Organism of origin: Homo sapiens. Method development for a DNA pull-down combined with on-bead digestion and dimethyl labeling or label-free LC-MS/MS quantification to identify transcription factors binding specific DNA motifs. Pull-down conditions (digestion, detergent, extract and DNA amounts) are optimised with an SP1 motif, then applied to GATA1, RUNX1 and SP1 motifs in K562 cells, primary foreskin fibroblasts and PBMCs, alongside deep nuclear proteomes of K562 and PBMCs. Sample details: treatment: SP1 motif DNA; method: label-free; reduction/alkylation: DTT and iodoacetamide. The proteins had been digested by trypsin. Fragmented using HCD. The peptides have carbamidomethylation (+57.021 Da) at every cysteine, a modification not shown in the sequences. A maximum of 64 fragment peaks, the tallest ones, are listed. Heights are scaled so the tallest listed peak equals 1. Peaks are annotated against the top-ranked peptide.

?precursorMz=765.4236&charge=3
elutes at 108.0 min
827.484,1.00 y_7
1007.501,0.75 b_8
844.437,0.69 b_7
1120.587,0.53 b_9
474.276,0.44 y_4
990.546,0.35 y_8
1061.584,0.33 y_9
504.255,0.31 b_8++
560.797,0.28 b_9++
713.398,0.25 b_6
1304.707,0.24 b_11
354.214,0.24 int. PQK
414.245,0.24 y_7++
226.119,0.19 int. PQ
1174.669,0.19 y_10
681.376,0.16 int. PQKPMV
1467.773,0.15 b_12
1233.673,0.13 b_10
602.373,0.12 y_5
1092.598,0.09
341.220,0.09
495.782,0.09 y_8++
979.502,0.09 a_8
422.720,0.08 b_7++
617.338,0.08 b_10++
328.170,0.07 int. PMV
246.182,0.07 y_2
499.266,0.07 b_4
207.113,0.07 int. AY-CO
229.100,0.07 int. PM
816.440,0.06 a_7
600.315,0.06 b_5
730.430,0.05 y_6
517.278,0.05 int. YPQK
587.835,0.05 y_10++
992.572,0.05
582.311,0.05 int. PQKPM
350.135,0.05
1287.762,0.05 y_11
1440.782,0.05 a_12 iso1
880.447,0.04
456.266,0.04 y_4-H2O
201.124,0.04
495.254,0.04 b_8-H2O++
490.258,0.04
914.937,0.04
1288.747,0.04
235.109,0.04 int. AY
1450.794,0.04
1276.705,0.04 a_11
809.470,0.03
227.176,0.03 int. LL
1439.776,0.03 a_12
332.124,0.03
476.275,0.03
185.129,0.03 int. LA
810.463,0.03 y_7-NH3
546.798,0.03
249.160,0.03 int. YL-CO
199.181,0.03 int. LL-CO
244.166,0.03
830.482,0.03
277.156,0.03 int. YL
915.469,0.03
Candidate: NRIDTLMYLLAYPQKPMVK 0.99
Modified residues: none | Molecular formula: C105H172N26O27S2 | Theoretical neutral mass: 2293.2327 Da | Intensity explained: 92% | Cleavages seen: 13 of 18 | Source protein: DNA-directed RNA polymerase III subunit RPC2 (POLR3B, Q9NW08) | Precursor neutral mass: 2293.249 Da | Stretches of unproven order: N1-D4, P16-M17, V18-K19